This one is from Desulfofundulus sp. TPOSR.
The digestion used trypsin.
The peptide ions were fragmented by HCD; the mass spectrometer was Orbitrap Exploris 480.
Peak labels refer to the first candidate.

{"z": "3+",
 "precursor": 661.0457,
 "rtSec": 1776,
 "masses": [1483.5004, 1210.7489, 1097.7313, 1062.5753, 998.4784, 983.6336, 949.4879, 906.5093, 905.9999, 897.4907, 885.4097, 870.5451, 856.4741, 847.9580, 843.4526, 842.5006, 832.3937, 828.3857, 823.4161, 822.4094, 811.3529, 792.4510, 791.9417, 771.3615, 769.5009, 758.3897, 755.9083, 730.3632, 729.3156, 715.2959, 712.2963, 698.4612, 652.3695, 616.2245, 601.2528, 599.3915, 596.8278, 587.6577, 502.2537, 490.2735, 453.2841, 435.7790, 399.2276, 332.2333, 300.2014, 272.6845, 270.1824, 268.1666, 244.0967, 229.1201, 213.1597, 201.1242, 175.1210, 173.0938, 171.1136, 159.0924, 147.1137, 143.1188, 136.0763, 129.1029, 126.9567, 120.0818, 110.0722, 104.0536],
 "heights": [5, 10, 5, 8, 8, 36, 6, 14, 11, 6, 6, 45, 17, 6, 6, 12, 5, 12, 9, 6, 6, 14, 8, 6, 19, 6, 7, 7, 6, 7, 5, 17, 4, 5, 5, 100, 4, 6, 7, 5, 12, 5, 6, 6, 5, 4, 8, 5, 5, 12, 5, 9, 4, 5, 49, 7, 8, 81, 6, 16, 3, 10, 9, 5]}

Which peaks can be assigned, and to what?
147.1137 y1+, 332.2333 y3+, 599.3915 y6+, 300.2014 y6++, 698.4612 y7+, 769.5009 y8+, 870.5451 y9+, 435.7790 y9++, 983.6336 y10+, 1210.7489 y12+, 791.9417 y15++, 856.4741 y16++, 905.9999 y17++, 171.1136 b2+, 270.1824 b3+, 399.2276 b4+, 771.3615 b7+, 885.4097 b8+, 998.4784 b9+, 129.1029 y1-H2O+, 847.9580 y16-NH3++, 897.4907 y17-NH3++, 143.1188 a2+, 173.0938 internal TA, 201.1242 internal VE-CO, 229.1201 internal VE, 244.0967 internal EN, 268.1666 internal AVP, 453.2841 internal PGIGK, 906.5093 y17++ 13C

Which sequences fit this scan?
1) AVVEENENILTAVPGIGKK, probability 0.90

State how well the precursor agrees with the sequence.
The error is +13.2 ppm, given a calculated m/z of 661.0370.